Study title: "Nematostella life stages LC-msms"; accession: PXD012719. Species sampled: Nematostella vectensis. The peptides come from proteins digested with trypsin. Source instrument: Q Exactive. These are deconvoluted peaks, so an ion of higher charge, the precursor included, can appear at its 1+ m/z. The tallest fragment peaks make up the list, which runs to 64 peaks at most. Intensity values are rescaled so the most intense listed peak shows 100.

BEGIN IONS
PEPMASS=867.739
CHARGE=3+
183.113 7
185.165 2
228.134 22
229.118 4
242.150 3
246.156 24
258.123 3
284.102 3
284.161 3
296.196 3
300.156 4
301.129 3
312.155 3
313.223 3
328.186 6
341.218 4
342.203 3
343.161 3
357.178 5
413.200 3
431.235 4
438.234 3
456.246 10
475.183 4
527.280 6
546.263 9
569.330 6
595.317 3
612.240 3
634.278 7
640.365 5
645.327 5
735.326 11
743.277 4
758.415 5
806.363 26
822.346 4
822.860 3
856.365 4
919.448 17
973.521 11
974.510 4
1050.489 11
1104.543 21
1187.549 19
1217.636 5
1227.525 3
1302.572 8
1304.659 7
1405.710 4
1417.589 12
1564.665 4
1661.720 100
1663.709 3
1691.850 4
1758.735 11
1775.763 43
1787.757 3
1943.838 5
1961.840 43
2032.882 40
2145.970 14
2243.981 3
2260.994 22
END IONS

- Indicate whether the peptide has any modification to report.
  No.

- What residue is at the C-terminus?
  The residue is arginine (R).

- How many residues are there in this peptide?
  Its length is 24 residues.

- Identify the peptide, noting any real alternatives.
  {"GAVLDLAWNPFDDHMIATGSEDAR": 0.99}

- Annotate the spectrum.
  y2+ 246.156; y6+ 634.278; y7+ 735.326; y8+ 806.363; y9+ 919.448; y10+ 1050.489; y11+ 1187.549; y12+ 1302.572; y13+ 1417.589; y14+ 1564.665; y15+ 1661.720; y16+ 1775.763; y17+ 1961.840; y18+ 2032.882; y19+ 2145.970; y20+ 2260.994; b3+ 228.134; b4+ 341.218; b5+ 456.246; b6+ 569.330; b7+ 640.365; y16-NH3+ 1758.735; y17-H2O+ 1943.838; y20-NH3+ 2243.981; b5-H2O+ 438.234; a4+ 313.223; LD internal 229.118; AW internal 258.123; DLA internal 300.156; WN internal 301.129; VLD internal 328.186; LDL internal 342.203; PFDD internal 475.183; PFDDH internal 612.240; PFDDHM internal 743.277

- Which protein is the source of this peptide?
  Coronin (NEMVEDRAFT_v1g12130, A7SAI2), residues 80 to 103.

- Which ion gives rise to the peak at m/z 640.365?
  The ion at m/z 640.365 is b7+, corresponding to the first 7 residues (GAVLDLA), charge 1+.

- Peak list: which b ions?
  b3, b4, b5, b6 and b7.